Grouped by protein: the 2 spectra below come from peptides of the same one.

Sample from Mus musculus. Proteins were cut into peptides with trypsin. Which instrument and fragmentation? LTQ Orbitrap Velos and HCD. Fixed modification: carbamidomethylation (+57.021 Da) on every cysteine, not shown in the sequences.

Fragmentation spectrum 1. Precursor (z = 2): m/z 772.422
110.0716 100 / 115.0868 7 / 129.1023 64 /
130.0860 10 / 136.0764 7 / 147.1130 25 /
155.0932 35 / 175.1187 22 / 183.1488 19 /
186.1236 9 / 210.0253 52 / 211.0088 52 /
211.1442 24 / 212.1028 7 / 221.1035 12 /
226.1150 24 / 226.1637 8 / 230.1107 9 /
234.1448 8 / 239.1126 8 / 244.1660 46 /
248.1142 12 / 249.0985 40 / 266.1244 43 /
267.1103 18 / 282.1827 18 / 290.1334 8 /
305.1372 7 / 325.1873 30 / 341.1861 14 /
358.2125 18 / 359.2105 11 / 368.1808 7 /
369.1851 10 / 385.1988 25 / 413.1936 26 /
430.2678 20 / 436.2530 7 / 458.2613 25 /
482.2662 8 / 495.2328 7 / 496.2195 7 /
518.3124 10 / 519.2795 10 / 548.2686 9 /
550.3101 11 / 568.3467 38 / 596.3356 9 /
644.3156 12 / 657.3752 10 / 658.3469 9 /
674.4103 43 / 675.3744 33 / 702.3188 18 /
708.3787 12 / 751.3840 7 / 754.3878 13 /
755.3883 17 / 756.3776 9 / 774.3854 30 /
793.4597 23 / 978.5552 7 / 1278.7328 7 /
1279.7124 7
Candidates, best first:
1) HQTQAGKPQPLNPK (very strong)
Marked peaks: 110.0716 immonium H, 129.1023 y1-H2O, 130.0860 y1-NH3, 147.1130 y1, 244.1660 y2, 248.1142 b2-H2O, 249.0985 b2-NH3, 266.1244 b2, 325.1873 internal-PLN, 341.1861 y3-NH3, 358.2125 y3, 436.2530 internal-PQPL, 495.2328 b4, 568.3467 y5, 751.3840 b7, 793.4597 y7, 1278.7328 y12

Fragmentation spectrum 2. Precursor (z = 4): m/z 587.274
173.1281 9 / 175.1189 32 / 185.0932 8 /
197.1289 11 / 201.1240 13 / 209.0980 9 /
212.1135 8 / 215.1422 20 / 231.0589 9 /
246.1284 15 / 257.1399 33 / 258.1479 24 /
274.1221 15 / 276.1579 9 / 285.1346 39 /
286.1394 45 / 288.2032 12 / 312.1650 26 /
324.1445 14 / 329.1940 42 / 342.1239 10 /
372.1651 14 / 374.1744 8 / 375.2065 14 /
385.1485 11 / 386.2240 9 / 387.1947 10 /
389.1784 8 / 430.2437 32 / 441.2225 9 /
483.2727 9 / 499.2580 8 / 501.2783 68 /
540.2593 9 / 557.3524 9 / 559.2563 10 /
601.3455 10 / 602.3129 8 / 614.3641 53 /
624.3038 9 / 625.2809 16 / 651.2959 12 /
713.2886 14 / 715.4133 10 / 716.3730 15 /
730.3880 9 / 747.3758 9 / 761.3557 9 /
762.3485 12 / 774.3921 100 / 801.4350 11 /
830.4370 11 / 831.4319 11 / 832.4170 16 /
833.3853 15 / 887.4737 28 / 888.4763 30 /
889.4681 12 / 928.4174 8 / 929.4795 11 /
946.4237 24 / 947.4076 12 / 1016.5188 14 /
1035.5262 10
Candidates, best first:
1) KMEIVDDDVPSFHAHGYQ[Deamidated]EK (strong)
Marked peaks: 258.1479 y2-H2O, 276.1579 y2, 324.1445 y8³⁺, 372.1651 b3-NH3, 387.1947 y3-H2O, 389.1784 b3, 559.2563 y9²⁺, 601.3455 b5, 625.2809 y5, 651.2959 y11²⁺, 716.3730 b6, 762.3485 y6, 833.3853 y7, 928.4174 b8-H2O, 946.4237 b8

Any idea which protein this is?
Beta-crystallin B2 (Crybb2, P62696).

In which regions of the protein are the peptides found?
HQTQAGKPQPLNPK (5-18), KMEIVDDDVPSFHAHGYQEK (121-140).

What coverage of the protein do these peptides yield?
34 of 205 residues covered (17%).